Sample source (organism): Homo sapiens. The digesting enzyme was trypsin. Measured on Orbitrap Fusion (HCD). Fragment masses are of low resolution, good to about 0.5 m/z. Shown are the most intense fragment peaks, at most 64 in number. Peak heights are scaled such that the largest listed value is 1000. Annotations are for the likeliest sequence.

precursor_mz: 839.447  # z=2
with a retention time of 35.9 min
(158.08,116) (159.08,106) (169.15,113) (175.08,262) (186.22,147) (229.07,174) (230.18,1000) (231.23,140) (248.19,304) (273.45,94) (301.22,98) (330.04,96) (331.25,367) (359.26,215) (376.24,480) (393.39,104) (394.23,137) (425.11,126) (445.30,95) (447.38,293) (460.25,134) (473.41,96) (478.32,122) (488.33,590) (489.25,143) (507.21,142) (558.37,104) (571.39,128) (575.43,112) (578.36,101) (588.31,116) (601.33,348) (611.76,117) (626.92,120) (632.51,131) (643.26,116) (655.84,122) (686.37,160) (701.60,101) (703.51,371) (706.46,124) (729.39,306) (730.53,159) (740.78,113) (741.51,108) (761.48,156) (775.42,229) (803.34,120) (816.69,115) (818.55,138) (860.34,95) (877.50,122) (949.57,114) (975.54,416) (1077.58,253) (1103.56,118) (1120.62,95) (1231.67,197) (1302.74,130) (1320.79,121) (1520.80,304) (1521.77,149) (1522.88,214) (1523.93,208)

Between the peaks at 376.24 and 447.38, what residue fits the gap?
The step is 71.14; alanine (A) has residue mass 71.04 and matches it.

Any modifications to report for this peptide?
Yes, specifically a TMT 6/10/11-plex tag on the N-terminus and a TMT 6/10/11-plex tag on K10.

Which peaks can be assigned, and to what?
| m/z | ion |
|---|---|
| 376.24 | y1 |
| 447.38 | y2 |
| 575.43 | y3 |
| 703.51 | y4 |
| 818.55 | y5 |
| 949.57 | y6 |
| 1077.58 | y7 |
| 359.26 | b1 |
| 488.33 | b2 |
| 601.33 | b3 |
| 729.39 | b4 |
| 860.34 | b5 |
| 975.54 | b6 |
| 1103.56 | b7 |
| 1231.67 | b8 |
| 558.37 | y3-NH3 |
| 686.37 | y4-NH3 |
| 331.25 | a1 |
| 460.25 | a2 |
| 1302.74 | b9 or y9-NH3 |
| 489.25 | b2 isotope |
| 730.53 | b4 isotope |

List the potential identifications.
[+229.1629]-EELQMDQQAK[+229.1629]
Probability correct: 99%
Other contenders: none close

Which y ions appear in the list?
y1, y2, y3, y4, y5, y6 and y7.

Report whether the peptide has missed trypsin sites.
There are none.

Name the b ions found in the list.
b1, b2, b3, b4, b5, b6, b7 and b8.

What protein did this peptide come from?
Golgin subfamily A member 4 (GOLGA4, Q13439), residues 194 to 203.